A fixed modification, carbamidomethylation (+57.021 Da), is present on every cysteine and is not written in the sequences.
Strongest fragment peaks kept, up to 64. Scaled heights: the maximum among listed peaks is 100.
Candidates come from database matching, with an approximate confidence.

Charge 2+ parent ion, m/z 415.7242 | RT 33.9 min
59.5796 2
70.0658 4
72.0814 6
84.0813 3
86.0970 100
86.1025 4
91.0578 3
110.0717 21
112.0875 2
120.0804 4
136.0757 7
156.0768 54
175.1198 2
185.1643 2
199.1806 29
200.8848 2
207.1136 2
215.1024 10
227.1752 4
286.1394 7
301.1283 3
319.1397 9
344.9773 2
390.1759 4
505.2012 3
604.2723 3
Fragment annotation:
86.0970  immonium L/I
156.0768  y1
199.1806  a2
110.0717  immonium H
215.1024  internal VD
319.1397  y2
136.0757  immonium Y
286.1394  internal VDA
72.0814  immonium V
227.1752  b2
390.1759  y3
604.2723  y5
505.2012  y4
301.1283  y2-H2O
Peptide call: LIVDAYH
Est. probability: 99%
Theoretical neutral mass: 829.4334 Da
Error: +0.5 ppm
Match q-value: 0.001
Protein: Dentin matrix acidic phosphoprotein 1 (Dmp1, P98193)
Protein positions: 467-473
Neutral mass: 829.434 Da
Termini: one end was not made by the enzyme

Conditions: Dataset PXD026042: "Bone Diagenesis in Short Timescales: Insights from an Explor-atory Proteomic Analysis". The sample was sourced from Rattus rattus. Experimental condition: material: limb bone; extract: acid-insoluble guanidine hydrochloride extract. Peptides were produced with trypsin as the protease. Instrument for these spectra: Q Exactive HF.